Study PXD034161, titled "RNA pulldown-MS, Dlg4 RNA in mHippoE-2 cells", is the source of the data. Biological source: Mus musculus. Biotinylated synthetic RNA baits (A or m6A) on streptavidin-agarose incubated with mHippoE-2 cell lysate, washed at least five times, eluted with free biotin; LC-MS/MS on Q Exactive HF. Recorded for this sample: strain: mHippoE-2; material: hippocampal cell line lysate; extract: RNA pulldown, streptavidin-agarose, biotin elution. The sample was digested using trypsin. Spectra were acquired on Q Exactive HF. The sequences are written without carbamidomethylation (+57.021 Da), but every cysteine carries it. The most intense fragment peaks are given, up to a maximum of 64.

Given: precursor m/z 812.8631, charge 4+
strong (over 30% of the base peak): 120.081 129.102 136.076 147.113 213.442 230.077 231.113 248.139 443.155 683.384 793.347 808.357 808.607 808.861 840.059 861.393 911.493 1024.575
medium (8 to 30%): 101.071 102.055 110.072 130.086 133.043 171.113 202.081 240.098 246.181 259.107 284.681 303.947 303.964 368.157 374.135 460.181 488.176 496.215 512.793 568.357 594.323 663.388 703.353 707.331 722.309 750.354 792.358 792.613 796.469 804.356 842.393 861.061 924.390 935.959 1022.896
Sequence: QFDNYGEEFTM(ox)HDTIGCYLDIDKGHVK - 90%
Mods: oxidation on M11; Molecular formula: C142H206N36O48S2; Calculated monoisotopic mass: 3247.4227 Da; Precursor mass error: +0.2 ppm; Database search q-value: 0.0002; Source protein: ATP-dependent RNA helicase DDX1 (Ddx1, Q91VR5); Protein positions: 178-204; Protein's organism: Mus musculus
Fragment matches:
  101.071 a1
  102.055 immonium E
  110.072 immonium H
  120.081 immonium F
  129.102 y1-H2O
  130.086 y1-NH3
  133.043 immonium C(cam)
  136.076 immonium Y
  147.113 y1
  171.113 IG internal
  202.081 DN-CO internal
  230.077 DN internal
  246.181 y2
  248.139 a2
  259.107 b2-NH3
  284.681 y5^2+
  374.135 b3-NH3
  488.176 b4-NH3
  512.793 y9^2+
  568.357 y5
  594.323 y10^2+
  683.384 y6
  796.469 y7
  808.357 precursor-H2O^4+
  808.607 precursor-NH3^4+
  808.861 precursor-NH3^4+ M+1
  861.061 y22^3+
  861.393 y22^3+ M+1
  911.493 y8
  935.959 y16^2+
  1022.896 b17-NH3^2+
  1024.575 y9